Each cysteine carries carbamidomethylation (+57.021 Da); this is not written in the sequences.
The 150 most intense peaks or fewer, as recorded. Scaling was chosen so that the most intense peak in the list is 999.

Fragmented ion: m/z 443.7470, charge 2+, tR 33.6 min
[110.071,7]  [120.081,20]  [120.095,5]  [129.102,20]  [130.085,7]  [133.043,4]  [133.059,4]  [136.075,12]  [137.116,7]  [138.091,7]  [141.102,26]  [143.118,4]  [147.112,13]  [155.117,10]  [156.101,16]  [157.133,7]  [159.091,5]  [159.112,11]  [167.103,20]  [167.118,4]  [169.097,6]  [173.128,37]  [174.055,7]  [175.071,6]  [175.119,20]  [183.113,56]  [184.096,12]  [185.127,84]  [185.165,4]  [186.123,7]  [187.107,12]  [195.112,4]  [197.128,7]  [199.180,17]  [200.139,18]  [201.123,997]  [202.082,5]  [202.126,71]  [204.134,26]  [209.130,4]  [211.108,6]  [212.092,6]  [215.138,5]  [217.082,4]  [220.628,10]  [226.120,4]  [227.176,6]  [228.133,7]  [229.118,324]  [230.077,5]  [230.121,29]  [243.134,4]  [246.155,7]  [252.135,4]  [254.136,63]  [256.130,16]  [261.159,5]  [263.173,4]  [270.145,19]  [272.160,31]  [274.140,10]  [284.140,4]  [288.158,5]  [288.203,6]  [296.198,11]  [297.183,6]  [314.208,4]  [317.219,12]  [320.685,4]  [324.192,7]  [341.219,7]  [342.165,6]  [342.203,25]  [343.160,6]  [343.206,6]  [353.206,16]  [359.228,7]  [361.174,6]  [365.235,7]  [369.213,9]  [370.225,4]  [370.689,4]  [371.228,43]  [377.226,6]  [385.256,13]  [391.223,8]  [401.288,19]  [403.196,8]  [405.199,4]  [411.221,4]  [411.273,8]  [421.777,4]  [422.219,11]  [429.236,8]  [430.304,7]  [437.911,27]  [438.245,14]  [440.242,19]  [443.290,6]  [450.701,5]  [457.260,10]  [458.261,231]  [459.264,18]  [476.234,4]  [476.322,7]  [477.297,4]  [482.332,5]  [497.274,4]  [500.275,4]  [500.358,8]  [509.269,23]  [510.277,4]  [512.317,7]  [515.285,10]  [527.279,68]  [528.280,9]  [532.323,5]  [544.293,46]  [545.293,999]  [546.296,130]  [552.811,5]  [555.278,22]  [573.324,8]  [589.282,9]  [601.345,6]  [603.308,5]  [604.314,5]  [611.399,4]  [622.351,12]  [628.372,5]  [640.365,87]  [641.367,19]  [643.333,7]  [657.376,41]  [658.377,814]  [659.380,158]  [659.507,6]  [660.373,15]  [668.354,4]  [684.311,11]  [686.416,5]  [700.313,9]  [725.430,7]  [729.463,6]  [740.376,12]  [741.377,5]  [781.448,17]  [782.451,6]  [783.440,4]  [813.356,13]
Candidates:
  DLLSSVSR[+10.0083] | 99%
Modified residues: a heavy SILAC label on R8 | Molecular formula: C30[13C]6H65N7[15N]4O14 | Calculated monoisotopic mass: 885.4795 Da | Precursor mass error: -0.1 ppm | Matched intensity: 79% | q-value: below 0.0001 | Protein match: Annexin A7 (ANXA7, P20073) | Position in protein: 390-397 | Species: Homo sapiens | Residues whose order the peaks leave open: D1-L2
Fragment annotation: 545.29 is y5, 201.12 is a2, 658.38 is y6, 229.12 is b2, 458.26 is y4, 659.38 is y6 isotope, 546.30 is y5 isotope, 640.37 is y6-H2O, 185.13 is y1, 202.13 is a2 isotope, 527.28 is y5-H2O, 371.23 is y3, 272.16 is y2, 230.12 is b2 isotope, 342.20 is b3, 270.15 is int LSS-H2O, 641.37 is y6-H2O isotope, 459.26 is y4 isotope, 199.18 is int LL-CO, 256.13 is int SSV-H2O, 187.11 is int SV, 159.11 is int SV-CO, 274.14 is int SSV, 220.63 is y4-H2O++, 528.28 is y5-H2O isotope, 429.24 is b4, 324.19 is b3-H2O, 227.18 is int LL, 211.11 is b2-H2O, 175.07 is int SS, 377.23 is y7-H2O++, 361.17 is int SSVS, 343.21 is b3 isotope, 169.10 is int SV-H2O, 288.16 is int LSS, 411.22 is b4-H2O, 314.21 is a3, 320.69 is y6-H2O++, 167.12 is y1-H2O

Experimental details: The analysed material came from Homo sapiens. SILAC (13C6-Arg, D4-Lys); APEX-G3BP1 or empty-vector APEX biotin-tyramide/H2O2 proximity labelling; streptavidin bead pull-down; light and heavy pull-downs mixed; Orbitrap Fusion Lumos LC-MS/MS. The sample: strain: PC-3; material: cells; extract: streptavidin pull-down of APEX-biotinylated proteins; silac mix: light empty-vector APEX control and heavy APEX-G3BP1. Enzymatic digestion was performed using trypsin. Fragmentation by HCD; spectra measured on Orbitrap Fusion Lumos.